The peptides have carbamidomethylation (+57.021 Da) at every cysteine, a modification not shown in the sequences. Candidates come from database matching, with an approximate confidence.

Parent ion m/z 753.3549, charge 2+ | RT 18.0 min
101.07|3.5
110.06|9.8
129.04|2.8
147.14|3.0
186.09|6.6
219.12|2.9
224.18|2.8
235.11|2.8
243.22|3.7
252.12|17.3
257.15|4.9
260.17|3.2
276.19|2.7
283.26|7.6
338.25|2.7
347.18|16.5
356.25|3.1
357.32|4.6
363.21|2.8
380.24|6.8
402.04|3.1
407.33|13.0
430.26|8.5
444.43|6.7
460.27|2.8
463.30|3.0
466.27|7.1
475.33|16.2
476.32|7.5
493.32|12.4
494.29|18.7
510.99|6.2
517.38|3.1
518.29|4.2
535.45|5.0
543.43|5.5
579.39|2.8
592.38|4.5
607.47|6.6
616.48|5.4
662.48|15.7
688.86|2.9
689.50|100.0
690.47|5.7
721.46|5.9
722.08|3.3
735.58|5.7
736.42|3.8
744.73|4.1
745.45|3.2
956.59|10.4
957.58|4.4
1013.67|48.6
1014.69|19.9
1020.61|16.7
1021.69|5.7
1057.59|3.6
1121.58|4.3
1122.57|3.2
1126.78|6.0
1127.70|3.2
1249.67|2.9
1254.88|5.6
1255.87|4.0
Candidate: NAAQTPM[+15.9949]AIEGGSSR (fairly confident)
Formula: C59H100N20O24S; Monoisotopic mass: 1504.6940 Da; Precursor error: +0.8 ppm; Share of listed intensity explained: 10%; Cleavages seen: 6 of 14; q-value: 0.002; Protein match: Heat shock protein HSP28 (HSP28, S8F5A4); Position in protein: 110-124
Peak assignments: y5 at 463.30, y6 at 592.38, y10 at 1020.61, y11 at 1121.58, y12 at 1249.67, b2 at 186.09, b3 at 257.15, a4 at 357.32, y10 iso1 at 1021.69, y11 iso1 at 1122.57

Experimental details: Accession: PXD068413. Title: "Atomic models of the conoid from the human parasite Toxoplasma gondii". The sample was obtained from Toxoplasma gondii. Protease for the digest: trypsin. Mass spectrometer: Orbitrap Eclipse. The fragment scans are low resolution (about ±0.5 m/z).